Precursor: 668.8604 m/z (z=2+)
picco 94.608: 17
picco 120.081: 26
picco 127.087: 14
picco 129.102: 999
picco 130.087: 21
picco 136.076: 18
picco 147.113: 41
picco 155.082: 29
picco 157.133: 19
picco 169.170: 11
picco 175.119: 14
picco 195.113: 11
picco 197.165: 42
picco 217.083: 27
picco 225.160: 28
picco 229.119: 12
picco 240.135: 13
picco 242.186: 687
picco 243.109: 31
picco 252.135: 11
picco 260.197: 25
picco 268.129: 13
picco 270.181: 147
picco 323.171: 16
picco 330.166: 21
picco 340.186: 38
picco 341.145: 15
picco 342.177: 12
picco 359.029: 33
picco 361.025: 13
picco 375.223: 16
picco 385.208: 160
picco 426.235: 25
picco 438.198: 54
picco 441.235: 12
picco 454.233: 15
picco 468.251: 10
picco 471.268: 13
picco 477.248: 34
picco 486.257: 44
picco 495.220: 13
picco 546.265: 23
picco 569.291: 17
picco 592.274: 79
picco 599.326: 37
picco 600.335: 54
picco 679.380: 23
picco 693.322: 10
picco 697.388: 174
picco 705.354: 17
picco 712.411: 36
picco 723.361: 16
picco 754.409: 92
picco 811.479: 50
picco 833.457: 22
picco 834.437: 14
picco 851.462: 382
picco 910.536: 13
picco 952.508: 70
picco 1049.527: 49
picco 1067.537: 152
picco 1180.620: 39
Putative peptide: [Carbamidomethyl]-VLDTPGPPQDLK (0.85) / other (0.15)
Mods: carbamidomethylation on the N-terminus; Calculated monoisotopic mass: 1335.7034 Da; Share of listed intensity explained: 86%; Cleavages seen: 11 of 11; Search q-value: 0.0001
Interpreted peaks: y1 147.113, y2 260.197, y3 375.223, y5 600.335, y6 697.388, y7 754.409, y8 851.462, y8^2 426.235, y9 952.508, y10 1067.537, y11 1180.620, b2 270.181, b3 385.208, b4 486.257, b8 834.437, y1-17 130.087, y6-18 679.380, y8-18 833.457, y10-18 1049.527, a1 129.102, a2 242.186, PG-28 internal 127.087, PG internal 155.082, PP internal 195.113, DT internal 217.083, LD internal 229.119, PGP internal 252.135, PPQ internal 323.171, LDT internal 330.166, PQD internal 341.145, PPQD internal 438.198, PQDL internal 454.233, PGPPQ internal 477.248, PGPPQD internal 592.274

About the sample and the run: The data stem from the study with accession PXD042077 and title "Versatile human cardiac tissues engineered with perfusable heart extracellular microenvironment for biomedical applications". This one is from Sus scrofa domesticus. Decellularized porcine heart extracellular matrix (HEM) hydrogel, used as a scaffold for engineered human cardiac tissues, was profiled by bottom-up proteomics. The design tests reproducibility across production batches from one donor (A#1–A#3) and across different donor hearts (A, B, C). The sample: material: decellularized heart extracellular matrix hydrogel. Digestion enzyme: trypsin. MS2 spectra: HCD, acquired on Q Exactive HF.